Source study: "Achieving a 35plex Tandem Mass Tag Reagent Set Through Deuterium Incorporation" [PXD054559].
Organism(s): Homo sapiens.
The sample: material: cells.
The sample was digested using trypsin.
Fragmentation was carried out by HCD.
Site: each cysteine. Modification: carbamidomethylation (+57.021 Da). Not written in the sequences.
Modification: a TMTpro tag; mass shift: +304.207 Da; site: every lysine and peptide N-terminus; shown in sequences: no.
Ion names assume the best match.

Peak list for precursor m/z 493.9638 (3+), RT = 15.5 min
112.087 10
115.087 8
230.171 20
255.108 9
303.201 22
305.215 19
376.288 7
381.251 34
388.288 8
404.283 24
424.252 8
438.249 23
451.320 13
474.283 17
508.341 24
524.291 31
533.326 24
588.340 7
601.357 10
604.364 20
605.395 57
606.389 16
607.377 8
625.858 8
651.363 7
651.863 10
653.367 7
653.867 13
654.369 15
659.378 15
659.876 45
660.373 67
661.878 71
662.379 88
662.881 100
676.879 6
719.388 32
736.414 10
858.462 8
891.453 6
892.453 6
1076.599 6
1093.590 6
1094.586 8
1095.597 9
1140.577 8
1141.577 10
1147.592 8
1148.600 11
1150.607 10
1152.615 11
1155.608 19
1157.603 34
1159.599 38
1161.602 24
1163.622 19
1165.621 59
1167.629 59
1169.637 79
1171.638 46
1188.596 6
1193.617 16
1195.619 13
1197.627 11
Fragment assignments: y3 = 605.40 | y4++ = 381.25 | b4 = 719.39 | y2 = 508.34 | b2 = 533.33 | b1 = 404.28 | b5++ = 438.25 | y3++ = 303.20 | b3 = 604.36 | whole tag = 305.22 | y6++ = 474.28 | y1 = 451.32 | R-NH3 immonium = 112.09 | b5-NH3 = 858.46 | a1 = 376.29 | y7 = 1076.60
Interpretation: VEADRPGK
Probability correct: 0.99
PTMs: only the fixed ones
Mass error: -0.4 ppm
Intensity explained: 24%
Bond coverage: 7 of 7
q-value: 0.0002
Observed mass: 1478.870 Da
Stretches of unproven order: none